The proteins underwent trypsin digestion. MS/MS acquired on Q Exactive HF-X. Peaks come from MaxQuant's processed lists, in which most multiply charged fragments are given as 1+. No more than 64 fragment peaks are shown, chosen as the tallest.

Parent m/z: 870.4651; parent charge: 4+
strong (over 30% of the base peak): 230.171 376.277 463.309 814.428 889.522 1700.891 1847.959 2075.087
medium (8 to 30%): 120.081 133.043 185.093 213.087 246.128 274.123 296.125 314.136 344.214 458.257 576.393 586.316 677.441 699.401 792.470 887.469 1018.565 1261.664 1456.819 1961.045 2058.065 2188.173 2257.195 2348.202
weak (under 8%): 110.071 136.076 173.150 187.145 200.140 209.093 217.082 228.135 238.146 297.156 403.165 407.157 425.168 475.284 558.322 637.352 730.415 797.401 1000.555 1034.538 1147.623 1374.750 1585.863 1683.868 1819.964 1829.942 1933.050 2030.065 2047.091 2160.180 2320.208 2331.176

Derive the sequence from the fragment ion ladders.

For the precursor at m/z 870.4651 in charge state 4+, the neutral mass is 3477.831 Da.

Reading from the C-terminal end, the y series starts at water plus a proton (19.018):
y1 376.277: +357.259 = K(+229.16)
y2 463.309: +87.032 = S
y3 576.393: +113.084 = L/I
y4 677.441: +101.048 = T
y5 792.470: +115.029 = D
y6 889.522: +97.052 = P
y7 1018.565: +129.043 = E
Taking the last y ion from MH+ leaves 2460.27 = a stretch of undetermined residues

b series, read from the N-terminus, beginning at a proton (1.007):
b1 344.214: +343.207 = N with the terminal +229.16
b2 458.257: +114.043 = N
b3 586.316: +128.059 = Q
b4 699.401: +113.085 = L/I
b5 814.428: +115.027 = D
b 1456.819: +642.391 = a stretch of undetermined residues
b 1585.863: +129.044 = E
b 1700.891: +115.028 = D
b 1847.959: +147.068 = F
b 1961.045: +113.086 = L/I
b 2075.087: +114.042 = N
b 2188.173: +113.086 = L/I
b 2348.202: +160.029 = C(+57.02)

Joining the ladders at b 2348.202 and y 1018.565: 113.08 = L/I

The steps fix [TMT6plex]-NNQLD<gap 642.391>EDFLNLC[Carbamidomethyl]LEPDTLSK[TMT6plex], where a mass stands for residues that they leave open. Mass does not tell L from I, so L stands for either.

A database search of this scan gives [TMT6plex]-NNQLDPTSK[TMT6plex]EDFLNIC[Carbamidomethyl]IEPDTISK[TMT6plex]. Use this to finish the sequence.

PTSK[TMT6plex] accounts for the 642.391 gap (calc. 642.390).
Its calculated mass is 3477.827 Da, and the precursor gives 3477.831.

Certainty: 99%
Fragment assignments: immonium F = 120.081; immonium C(cam) = 133.043; int DP-CO = 185.093; int LN-CO = 200.140; int DP = 213.087; int DT = 217.082; int LN = 228.135; tag ion = 230.171; int IC[Carbamidomethyl]-CO = 246.128; int IC[Carbamidomethyl] = 274.123; int DPT-H2O = 296.125; int DPT = 314.136; b_1 = 344.214; y_1 = 376.277; int C[Carbamidomethyl]IE = 403.165; b_2 = 458.257; y_2 = 463.309; a_3 = 558.322; y_3 = 576.393; b_3 = 586.316; y_4 = 677.441; b_4 = 699.401; y_5 = 792.470; b_5-NH3 = 797.401; b_5 = 814.428; int PTSK[TMT6plex]ED = 887.469; y_6 = 889.522; y_7-H2O = 1000.555; y_7 = 1018.565; b_9 = 1456.819; b_10 = 1585.863; b_11-NH3 = 1683.868; b_11 = 1700.891; a_12 = 1819.964; b_12-H2O = 1829.942; b_12 = 1847.959; a_13 = 1933.050; b_13 = 1961.045; a_14 = 2047.091; b_14-NH3 = 2058.065; b_14 = 2075.087; a_15 = 2160.180; b_15 = 2188.173; a_16 = 2320.208; b_16-NH3 = 2331.176; b_16 = 2348.202